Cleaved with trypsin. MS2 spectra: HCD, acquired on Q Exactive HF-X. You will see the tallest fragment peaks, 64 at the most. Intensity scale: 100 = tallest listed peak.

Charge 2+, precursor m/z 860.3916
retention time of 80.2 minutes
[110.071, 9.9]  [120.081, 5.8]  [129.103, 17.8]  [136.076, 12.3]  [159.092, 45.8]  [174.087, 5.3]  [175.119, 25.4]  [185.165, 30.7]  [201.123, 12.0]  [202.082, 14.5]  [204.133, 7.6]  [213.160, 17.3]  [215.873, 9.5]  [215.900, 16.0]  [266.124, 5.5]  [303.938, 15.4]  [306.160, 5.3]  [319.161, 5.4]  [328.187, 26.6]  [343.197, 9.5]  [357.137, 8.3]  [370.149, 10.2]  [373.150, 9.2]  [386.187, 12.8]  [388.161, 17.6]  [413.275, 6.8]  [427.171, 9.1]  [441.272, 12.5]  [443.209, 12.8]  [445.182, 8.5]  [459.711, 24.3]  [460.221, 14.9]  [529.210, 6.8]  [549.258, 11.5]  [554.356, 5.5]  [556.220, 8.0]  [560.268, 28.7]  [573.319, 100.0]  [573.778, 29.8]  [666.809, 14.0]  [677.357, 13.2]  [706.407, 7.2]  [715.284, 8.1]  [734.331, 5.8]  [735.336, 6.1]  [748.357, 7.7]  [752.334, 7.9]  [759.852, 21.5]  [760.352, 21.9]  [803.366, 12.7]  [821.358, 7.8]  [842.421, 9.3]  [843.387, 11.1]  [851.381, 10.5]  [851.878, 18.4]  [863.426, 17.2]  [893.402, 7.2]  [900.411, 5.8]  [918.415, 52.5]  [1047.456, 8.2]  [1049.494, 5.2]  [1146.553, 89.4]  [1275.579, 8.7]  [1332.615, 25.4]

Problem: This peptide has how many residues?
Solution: A total of 14 residues.

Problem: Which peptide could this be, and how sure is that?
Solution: NSWGEPWGEKGWMR
Estimated probability: 99%
Alternatives: none in contention

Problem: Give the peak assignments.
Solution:
  175.12 y1
  306.16 y2
  549.26 y4
  677.36 y5
  863.43 y7
  1049.49 y8
  1146.55 y9
  573.78 y9++
  1275.58 y10
  1332.62 y11
  666.81 y11++
  759.85 y12++
  803.37 y13++
  202.08 b2
  388.16 b3
  445.18 b4
  370.15 b3-H2O
  427.17 b4-H2O
  556.22 b5-H2O
  174.09 a2
  851.38 prec-H2O++
  851.88 prec-NH3++
  373.15 int(WGE)
  159.09 W immonium
  760.35 y12++ iso1

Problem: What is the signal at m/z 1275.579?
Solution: Identity of m/z 1275.579: y10 - the last 10 residues (EPWGEKGWMR), charge 1+.

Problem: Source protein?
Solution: Cathepsin Z (Ctsz, Q9WUU7), residues 264 to 277.